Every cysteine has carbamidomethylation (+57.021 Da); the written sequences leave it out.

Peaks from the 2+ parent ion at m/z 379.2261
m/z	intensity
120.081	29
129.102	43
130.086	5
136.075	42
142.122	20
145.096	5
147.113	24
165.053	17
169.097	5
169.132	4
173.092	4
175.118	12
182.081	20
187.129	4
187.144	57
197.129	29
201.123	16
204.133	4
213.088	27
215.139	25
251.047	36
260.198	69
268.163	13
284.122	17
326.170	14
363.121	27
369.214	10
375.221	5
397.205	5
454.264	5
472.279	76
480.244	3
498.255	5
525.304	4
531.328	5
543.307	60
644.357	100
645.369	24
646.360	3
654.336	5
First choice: ITAPDLK (99%)
Modified residues: none; Intensity explained: 68%; Protein match: Acetyl-coenzyme A carboxylase carboxyl transferase subunit alpha (accA, O34847)
Labelled peaks:
y1-H2O: 129.102
y1-NH3: 130.086
int TA-CO: 145.096
y1: 147.113
int AP: 169.097
int TA: 173.092
a2: 187.144
b2-H2O: 197.129
int PD: 213.088
b2: 215.139
y2: 260.198
b3-H2O: 268.163
int APD: 284.122
int PDL: 326.170
y3: 375.221
int APDL: 397.205
y4-H2O: 454.264
y4: 472.279
b5-H2O: 480.244
b5: 498.255
y5-H2O: 525.304
y5: 543.307
y6: 644.357

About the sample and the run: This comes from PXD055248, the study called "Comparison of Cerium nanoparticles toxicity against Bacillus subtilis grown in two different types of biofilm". Sample: Bacillus subtilis. The study compares the proteome of Bacillus subtilis grown in two biofilm modes, pellicle biofilm and swarming, and the bacterial response to cerium oxide and SiO2 nanoparticles at high and low concentrations in each mode. Shotgun proteomics was used to find differences linked to growth mode, such as sporulation, and to nanoparticle exposure, such as iron homeostasis. Experimental condition: strain: NCIB3610. The digest was prepared with trypsin. Analysis was carried out on Q Exactive.